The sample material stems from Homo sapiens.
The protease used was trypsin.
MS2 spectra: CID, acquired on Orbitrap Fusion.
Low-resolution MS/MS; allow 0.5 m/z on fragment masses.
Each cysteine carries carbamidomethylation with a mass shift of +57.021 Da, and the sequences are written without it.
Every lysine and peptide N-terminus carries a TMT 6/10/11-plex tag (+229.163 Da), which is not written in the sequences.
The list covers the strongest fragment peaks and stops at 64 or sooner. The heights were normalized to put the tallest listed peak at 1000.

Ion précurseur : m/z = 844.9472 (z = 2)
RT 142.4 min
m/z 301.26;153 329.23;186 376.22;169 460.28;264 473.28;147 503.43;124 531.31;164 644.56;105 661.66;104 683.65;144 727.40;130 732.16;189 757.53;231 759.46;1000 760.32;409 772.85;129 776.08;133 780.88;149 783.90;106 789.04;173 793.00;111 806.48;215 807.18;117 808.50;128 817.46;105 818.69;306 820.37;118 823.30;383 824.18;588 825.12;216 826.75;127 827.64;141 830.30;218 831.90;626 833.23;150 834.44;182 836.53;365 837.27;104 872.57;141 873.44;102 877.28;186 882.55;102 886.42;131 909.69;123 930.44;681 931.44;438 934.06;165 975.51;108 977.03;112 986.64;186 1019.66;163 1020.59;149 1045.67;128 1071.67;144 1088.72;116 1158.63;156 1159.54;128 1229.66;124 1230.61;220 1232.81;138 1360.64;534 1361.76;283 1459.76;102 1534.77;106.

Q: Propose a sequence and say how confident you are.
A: VMALDIFSSYTGR
Probability: 99%
Not ruled out: nothing close

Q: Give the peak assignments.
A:
a1+ 301.26
b1+ 329.23
b2+ 460.28
a3+ 503.43
b3+ 531.31
b5+ 759.46
b5+ isotope 760.32
y7+ 817.46
b6+ 872.57
y8+ 930.44
y8+ isotope 931.44
b7+ 1019.66
y10+ 1158.63
y10+ isotope 1159.54
y11+ 1229.66
y12+ 1360.64
y12+ isotope 1361.76

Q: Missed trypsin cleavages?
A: No site was missed.

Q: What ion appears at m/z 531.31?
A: m/z 531.31 is labelled b3+, which refers to the first 3 residues (VMA), charge 1+.

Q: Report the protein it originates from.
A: Multiple PDZ domain protein (MPDZ, O75970), residues 1108 to 1120.